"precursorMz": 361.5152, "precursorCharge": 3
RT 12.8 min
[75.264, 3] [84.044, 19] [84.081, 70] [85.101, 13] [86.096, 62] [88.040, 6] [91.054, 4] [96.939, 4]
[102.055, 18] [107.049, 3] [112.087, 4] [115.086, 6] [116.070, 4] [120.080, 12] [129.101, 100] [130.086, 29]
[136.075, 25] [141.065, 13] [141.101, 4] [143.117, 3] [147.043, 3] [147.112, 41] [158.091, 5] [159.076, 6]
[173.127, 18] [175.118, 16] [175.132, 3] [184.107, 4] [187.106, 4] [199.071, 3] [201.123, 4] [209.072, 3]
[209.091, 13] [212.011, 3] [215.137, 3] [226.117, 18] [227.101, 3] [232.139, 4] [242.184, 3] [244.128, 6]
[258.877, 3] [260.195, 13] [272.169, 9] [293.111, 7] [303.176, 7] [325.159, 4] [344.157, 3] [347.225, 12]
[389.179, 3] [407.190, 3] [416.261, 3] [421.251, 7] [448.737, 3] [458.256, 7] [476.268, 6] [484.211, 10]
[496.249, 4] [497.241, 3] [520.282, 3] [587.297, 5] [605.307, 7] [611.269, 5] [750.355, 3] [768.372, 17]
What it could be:
1. ADKYEESLK	0.99
Modified residues: none | Mass error: -5.0 ppm | Bonds covered: 7 of 8 | Observed mass: 1081.524 Da
Assigned peaks: [(84.044, "E-H2O immonium"), (84.081, "K-NH3 immonium"), (86.096, "L/I immonium"), (88.040, "D immonium"), (102.055, "E immonium"), (129.101, "y(1)-H2O"), (130.086, "y(1)-NH3"), (136.075, "Y immonium"), (147.112, "y(1)"), (159.076, "a(2)"), (242.184, "y(2)-H2O"), (260.195, "y(2)"), (347.225, "y(3)"), (407.190, "int. DKY"), (448.737, "y(7)^2"), (458.256, "y(4)-H2O"), (476.268, "y(4)"), (497.241, "y(8)-H2O^2"), (587.297, "y(5)-H2O"), (605.307, "y(5)"), (750.355, "y(6)-H2O"), (768.372, "y(6)")]

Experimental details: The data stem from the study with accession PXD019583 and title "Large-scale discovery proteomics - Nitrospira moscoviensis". This sample is of Nitrospira moscoviensis origin. Cleavage enzyme: trypsin. The instrument used was Q Exactive.